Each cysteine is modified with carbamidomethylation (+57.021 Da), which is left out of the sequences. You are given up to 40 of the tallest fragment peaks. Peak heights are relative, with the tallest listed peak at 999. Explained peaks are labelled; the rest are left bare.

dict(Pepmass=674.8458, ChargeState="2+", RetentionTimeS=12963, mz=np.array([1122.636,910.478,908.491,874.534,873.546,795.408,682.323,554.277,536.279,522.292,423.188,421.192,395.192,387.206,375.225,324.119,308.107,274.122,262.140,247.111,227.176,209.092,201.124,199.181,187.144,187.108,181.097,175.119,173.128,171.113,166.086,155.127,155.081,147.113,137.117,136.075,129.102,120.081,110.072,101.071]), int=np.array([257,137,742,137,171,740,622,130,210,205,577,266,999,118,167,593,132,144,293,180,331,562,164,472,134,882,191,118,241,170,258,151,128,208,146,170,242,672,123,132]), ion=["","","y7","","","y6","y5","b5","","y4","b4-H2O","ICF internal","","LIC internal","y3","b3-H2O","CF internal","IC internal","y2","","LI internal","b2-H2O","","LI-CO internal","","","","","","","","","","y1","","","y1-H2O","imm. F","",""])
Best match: EPN(deam)VLICFIDK - 99%
Modifications: deamidation on N3; Chemical formula: C61H97N13O19S; Theoretical neutral mass: 1347.6744 Da; Mass error: +1.9 ppm; Intensity explained: 59%; Backbone bonds with an ion: 7 of 10; From protein: HLA class II histocompatibility antigen, DR alpha chain (HLA-DRA, P01903); Protein positions: 126-136; Taxon: Homo sapiens; Order not fixed by the main ion series: E1-V4

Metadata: Taxonomy: Homo sapiens. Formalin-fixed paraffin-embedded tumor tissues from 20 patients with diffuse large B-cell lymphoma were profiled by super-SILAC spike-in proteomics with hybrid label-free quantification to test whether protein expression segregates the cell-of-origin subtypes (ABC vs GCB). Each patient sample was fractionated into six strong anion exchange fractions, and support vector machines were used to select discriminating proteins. Sample conditions: material: formalin-fixed paraffin-embedded tumor tissue; clinical group: diffuse large B-cell lymphoma; mixed: patient tumor and super-SILAC cell line standard; extract: tryptic peptides, strong anion exchange fractionation. Enzyme: trypsin. MS/MS fragmentation: HCD.